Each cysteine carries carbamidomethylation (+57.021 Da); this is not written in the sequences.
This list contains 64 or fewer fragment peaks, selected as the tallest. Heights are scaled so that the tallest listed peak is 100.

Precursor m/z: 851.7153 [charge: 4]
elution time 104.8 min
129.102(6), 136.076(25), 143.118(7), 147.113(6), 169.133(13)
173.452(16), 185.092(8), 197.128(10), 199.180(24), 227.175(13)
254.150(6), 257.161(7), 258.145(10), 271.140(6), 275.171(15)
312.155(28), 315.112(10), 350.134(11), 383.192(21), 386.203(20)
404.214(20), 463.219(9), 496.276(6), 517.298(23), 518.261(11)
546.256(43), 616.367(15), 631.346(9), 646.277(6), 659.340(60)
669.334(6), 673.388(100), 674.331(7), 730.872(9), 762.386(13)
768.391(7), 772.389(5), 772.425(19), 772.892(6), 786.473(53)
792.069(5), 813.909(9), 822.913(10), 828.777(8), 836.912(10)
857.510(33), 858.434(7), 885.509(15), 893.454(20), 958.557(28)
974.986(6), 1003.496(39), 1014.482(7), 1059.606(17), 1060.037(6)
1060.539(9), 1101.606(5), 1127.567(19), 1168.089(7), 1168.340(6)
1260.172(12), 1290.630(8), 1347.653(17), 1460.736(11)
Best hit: IIPVDAYIPGCPPHPASIIYGLTTALGVLEQK
Posterior probability: 90%
Mods: only the fixed ones
Chemical formula: C158H251N37O44S
Theoretical neutral mass: 3402.8261 Da
Matched intensity: 69%
Bond coverage: 14 of 31
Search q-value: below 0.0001
Taxon: Sulfurospirillum multivorans
Observed mass: 3402.832 Da
Peak assignments: 673.388 = y6, 659.340 = internal PVDAYI, 786.473 = y7, 546.256 = internal PVDAY, 857.510 = y8, 958.557 = y9, 312.155 = internal PVD, 136.076 = Y immonium, 199.180 = a2, 517.298 = y4, 383.192 = internal PVDA, 404.214 = y3, 386.203 = y3-H2O, 893.454 = b17++, 772.425 = b7, 1059.606 = y10, 275.171 = y2, 885.509 = b8, 616.367 = y5, 227.175 = b2, 169.133 = internal PV-CO, 1260.172 = y24++, 350.134 = internal DAY, 258.145 = y2-NH3, 315.112 = internal PGC, 197.128 = internal PV, 463.219 = internal DAYI, 257.161 = y2-H2O, 147.113 = y1, 129.102 = y1-H2O, 646.277 = internal PGCPPH

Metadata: Organisms in this study: Sulfurospirillum multivorans and Sulfurospirillum cavolei NBRC 109482. Proteomics of Sulfurospirillum multivorans and Sulfurospirillum cavolei to study fermentative hydrogen production. Cells were grown on pyruvate alone (fermentation) or pyruvate with fumarate as electron acceptor (respiration), and their proteomes were compared to identify the hydrogenase and enzymes involved in fermentation. Cells lysed by bead mill; crude extract run briefly into SDS gel, band excised, reduced, alkylated, trypsin digested, ZipTip desalted; nano-LC C18 90 min gradient, Orbitrap Fusion DDA with HCD. Experimental condition: material: cells; extract: crude extract, short SDS gel cleanup. Digestion was done with trypsin. These are HCD spectra acquired on Orbitrap Fusion.